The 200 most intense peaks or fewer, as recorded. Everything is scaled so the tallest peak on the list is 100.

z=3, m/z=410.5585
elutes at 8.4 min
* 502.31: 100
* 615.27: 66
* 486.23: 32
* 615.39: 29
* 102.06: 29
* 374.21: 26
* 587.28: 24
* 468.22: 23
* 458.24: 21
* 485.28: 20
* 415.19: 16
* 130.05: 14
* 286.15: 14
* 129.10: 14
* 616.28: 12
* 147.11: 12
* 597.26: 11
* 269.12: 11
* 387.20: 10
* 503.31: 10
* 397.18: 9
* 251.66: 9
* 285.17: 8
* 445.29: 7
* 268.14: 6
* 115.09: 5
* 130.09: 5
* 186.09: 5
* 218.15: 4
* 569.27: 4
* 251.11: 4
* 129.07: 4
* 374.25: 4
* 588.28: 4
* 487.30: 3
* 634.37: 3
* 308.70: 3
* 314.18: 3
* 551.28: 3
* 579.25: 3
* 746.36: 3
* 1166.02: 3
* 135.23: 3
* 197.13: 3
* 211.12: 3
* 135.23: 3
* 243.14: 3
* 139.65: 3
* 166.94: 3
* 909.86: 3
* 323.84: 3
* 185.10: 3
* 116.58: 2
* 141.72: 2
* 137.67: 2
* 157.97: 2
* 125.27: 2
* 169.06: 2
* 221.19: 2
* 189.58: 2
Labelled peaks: {"102.06": "a1", "129.07": "int GA", "129.10": "y1-H2O", "130.09": "y1-NH3", "147.11": "y1", "218.15": "y2", "243.14": "y5-NH3++", "251.66": "y5++", "268.14": "b2-H2O", "269.12": "b2-NH3", "285.17": "int GAR", "286.15": "b2", "374.25": "y3", "387.20": "a3", "397.18": "b3-H2O", "415.19": "b3", "445.29": "y4", "458.24": "a4", "468.22": "b4-H2O", "485.28": "y5-NH3", "486.23": "b4", "502.31": "y5", "503.31": "y5 iso1", "587.28": "a5", "588.28": "a5 iso1", "597.26": "b5-H2O", "615.27": "b5", "615.39": "y6", "616.28": "b5 iso1"}
Match: EREAELGARAK, probability 99%
Modified residues: none; Chemical formula: C50H88N18O18; Mass error: +1.0 ppm; Intensity explained: 80%; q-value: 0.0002; Order taken from the database: E1-R2

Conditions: The material is from Mus musculus. Sample conditions: fraction: SAX fraction pH 11. The proteins were cleaved with trypsin. Which fragmentation method? HCD.